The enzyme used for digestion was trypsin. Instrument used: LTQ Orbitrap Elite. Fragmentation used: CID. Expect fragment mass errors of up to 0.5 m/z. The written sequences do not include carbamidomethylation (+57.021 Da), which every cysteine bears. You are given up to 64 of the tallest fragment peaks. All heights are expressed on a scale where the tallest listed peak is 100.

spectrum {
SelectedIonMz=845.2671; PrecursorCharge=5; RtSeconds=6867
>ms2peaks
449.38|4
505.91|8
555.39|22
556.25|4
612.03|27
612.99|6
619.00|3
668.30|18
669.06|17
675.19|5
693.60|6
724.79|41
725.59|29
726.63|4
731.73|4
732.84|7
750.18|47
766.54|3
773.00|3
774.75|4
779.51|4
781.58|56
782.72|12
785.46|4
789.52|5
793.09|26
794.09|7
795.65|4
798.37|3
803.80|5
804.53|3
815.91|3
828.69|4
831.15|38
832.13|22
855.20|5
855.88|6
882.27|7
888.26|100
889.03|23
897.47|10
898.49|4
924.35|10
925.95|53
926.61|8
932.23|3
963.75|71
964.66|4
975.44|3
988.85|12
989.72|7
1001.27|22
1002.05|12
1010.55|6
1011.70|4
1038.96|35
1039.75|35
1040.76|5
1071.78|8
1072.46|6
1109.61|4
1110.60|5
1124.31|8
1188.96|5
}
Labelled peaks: 1124.31 (y20++), 750.18 (y20+++), 793.09 (y21+++ +E), 888.26 (y23+++ +VW), 925.95 (y24+++ +L), 1001.27 (y26+++ +LI), 798.37 (b8+), 897.47 (b9+ +V), 1010.55 (b10+ +I), 1109.61 (b11+ +V), 555.39 (b11++), 612.03 (b12++ +I), 668.30 (b13++ +L), 781.58 (b15++ +IL), 831.15 (b16++ +V), 924.35 (b17++ +W), 988.85 (b18++ +E), 1038.96 (y27+++ or y18++), 898.49 (b9+ isotope), 1011.70 (b10+ isotope)
Proposed peptides:
- AGHTCEAAVIVILILVWEGIPLSLADKLYSELTETLRK [0.90]
Mods: only the fixed ones
Chemical formula: C193H317N47O56S
Error: -3.1 ppm
From protein: Methylcytosine dioxygenase TET2 (TET2, Q6N021)
Protein's organism: Homo sapiens
Order not shown by the fragments: A1-A8, G19-K38